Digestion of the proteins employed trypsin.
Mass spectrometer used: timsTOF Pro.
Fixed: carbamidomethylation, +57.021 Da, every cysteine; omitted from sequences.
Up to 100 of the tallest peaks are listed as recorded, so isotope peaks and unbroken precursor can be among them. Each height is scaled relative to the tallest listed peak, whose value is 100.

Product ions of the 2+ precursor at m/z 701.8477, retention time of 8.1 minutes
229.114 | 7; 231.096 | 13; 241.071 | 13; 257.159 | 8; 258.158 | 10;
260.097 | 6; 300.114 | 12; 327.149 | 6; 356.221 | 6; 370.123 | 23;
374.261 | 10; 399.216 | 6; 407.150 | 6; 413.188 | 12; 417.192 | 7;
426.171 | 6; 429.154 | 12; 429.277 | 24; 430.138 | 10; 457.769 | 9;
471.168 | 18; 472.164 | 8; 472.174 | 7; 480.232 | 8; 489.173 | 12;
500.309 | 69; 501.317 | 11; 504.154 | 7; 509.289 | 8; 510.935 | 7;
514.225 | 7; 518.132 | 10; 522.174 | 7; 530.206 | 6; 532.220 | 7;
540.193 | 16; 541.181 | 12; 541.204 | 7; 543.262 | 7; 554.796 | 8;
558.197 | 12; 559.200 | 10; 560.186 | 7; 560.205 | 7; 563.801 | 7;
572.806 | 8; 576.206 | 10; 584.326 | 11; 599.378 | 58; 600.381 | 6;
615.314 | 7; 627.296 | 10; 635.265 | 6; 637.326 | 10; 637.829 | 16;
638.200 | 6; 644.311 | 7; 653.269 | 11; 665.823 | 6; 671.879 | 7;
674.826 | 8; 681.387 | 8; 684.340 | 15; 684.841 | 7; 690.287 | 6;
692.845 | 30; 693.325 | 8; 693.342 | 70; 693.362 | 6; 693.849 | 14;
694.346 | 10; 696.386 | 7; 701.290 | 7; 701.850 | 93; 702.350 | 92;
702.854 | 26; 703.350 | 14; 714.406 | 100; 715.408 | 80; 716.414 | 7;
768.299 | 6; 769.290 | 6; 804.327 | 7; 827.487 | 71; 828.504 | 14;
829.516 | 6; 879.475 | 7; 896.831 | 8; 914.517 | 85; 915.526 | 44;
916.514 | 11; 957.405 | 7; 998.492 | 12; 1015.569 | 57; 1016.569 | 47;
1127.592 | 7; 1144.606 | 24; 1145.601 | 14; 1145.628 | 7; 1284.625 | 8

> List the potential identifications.
EEETSIDVAGKPK
Reliability: high, 99%
Other contenders: none

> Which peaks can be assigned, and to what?
429.277 y4, 500.309 y5, 599.378 y6, 714.406 y7, 827.487 y8, 914.517 y9, 1015.569 y10, 1144.606 y11, 572.806 y11(2+), 637.326 y12(2+), 489.173 b4, 576.206 b5, 563.801 y11-H2O(2+), 370.123 b3-H2O, 471.168 b4-H2O, 558.197 b5-H2O, 231.096 a2, 692.845 precursor-H2O(2+), 701.850 precursor(2+), 229.114 int ID, 257.159 int AGK, 356.221 int VAGK, 399.216 int IDVA, 417.192 int TSID, 472.174 b4-H2O M+1, 501.317 y5 M+1, 600.381 y6 M+1, 702.350 precursor(2+) M+1, 702.854 precursor(2+) M+2, 703.350 precursor(2+) M+3, 715.408 y7 M+1, 716.414 y7 M+2, 915.526 y9 M+1, 1016.569 y10 M+1, 1145.601 y11 M+1

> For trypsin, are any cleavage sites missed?
None.